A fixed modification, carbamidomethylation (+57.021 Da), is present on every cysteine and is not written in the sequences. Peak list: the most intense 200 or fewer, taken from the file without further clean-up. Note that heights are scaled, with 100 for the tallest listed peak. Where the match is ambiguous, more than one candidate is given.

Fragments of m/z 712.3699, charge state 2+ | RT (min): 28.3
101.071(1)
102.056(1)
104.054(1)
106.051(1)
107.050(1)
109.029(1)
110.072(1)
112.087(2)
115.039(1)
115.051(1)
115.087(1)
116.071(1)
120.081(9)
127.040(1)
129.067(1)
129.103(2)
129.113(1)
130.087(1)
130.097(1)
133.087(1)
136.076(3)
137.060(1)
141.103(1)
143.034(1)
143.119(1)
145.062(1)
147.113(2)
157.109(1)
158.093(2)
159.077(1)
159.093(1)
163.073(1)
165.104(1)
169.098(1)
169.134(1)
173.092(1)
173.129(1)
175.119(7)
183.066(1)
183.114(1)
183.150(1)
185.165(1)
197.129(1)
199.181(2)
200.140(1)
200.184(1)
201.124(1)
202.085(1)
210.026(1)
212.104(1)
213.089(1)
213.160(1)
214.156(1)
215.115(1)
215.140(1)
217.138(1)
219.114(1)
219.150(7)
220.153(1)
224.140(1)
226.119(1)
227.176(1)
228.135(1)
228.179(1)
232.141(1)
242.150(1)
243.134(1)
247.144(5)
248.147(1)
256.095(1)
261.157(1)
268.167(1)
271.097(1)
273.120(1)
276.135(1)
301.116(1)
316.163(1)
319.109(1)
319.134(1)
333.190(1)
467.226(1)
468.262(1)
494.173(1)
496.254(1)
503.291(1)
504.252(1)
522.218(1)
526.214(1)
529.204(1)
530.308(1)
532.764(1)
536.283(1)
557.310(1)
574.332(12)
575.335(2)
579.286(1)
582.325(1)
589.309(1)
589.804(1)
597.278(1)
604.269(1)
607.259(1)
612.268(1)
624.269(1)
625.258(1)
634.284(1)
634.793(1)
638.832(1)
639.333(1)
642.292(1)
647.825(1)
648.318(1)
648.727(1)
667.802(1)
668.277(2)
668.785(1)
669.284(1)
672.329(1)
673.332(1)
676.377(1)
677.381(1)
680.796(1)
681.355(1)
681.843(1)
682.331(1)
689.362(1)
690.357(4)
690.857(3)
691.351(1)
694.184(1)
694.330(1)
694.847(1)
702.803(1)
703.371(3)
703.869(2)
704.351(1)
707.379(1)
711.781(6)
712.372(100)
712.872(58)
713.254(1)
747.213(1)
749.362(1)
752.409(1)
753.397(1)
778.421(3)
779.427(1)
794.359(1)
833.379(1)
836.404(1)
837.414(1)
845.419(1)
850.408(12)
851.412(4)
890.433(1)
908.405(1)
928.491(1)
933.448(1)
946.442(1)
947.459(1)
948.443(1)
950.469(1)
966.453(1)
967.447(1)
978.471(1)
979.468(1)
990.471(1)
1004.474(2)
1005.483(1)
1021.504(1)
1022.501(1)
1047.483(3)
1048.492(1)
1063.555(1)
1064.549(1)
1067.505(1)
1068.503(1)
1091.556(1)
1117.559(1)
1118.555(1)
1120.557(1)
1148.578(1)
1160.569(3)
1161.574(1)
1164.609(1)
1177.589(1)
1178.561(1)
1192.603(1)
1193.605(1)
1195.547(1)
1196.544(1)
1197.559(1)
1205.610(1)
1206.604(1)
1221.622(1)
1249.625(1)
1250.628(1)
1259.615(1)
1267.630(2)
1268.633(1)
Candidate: FVLGGPAADAGLTGR plus a sodium ion in place of a proton (+21.982 Da), site not determined (prob. 90%)
From protein: S-adenosylmethionine synthase (PF3D7_0922200, Q7K6A4)
Location: 246-260
Species: Plasmodium falciparum
Peak assignments: 175.12 y1 | 232.14 y2 | 333.19 y3 | 503.29 y5 | 574.33 y6 | 950.47 y10 | 504.25 y11²⁺ | 532.76 y12²⁺ | 1177.59 y13 | 589.31 y13²⁺ | 638.83 y14²⁺ | 247.14 b2 | 850.41 b9 | 978.47 b11 | 1091.56 b12 | 1192.60 b13 | 1249.63 b14 | 157.11 y1-H2O | 158.09 y1-NH3 | 215.12 y2-NH3 | 316.16 y3-NH3 | 557.31 y6-NH3 | 836.40 y9-NH3 | 933.45 y10-NH3 | 467.23 y10-NH3²⁺ | 990.47 y11-NH3 | 1047.48 y12-NH3 | 1160.57 y13-NH3 | 219.15 a2 | 1063.56 a12 | 1164.61 a13 | 1221.62 a14 | 703.37 p-H2O²⁺ | 712.37 p²⁺ | 101.07 AG-CO internal | 115.05 GG internal | 129.07 AG internal | 141.10 PA-CO internal | 159.08 TG internal | 169.10 PA internal | 185.17 VL-CO internal | 197.13 LT-H2O internal | 212.10 GGP internal | 213.16 VL internal | 215.14 LT internal | 226.12 GPA internal | 228.14 LGG internal | 242.15 AGL internal | 112.09 imm(R-NH3) | 120.08 imm(F) | 129.11 imm(R) | 220.15 a2 iso1 | 248.15 b2 iso1 | 575.34 y6 iso1 | 639.33 y14²⁺ iso1 | 703.87 p-H2O²⁺ iso1 | 712.87 p²⁺ iso1 | 851.41 b9 iso1 | 979.47 b11 iso1 | 1048.49 y12-NH3 iso1 | 1064.55 a12 iso1 | 1161.57 y13-NH3 iso1 | 1193.61 b13 iso1 | 1250.63 b14 iso1

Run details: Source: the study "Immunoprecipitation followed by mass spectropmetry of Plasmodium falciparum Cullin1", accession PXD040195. Taxon: Plasmodium falciparum 3D7. Enzyme used for proteolysis: trypsin. Mass spectrometer Q Exactive HF, fragmentation HCD.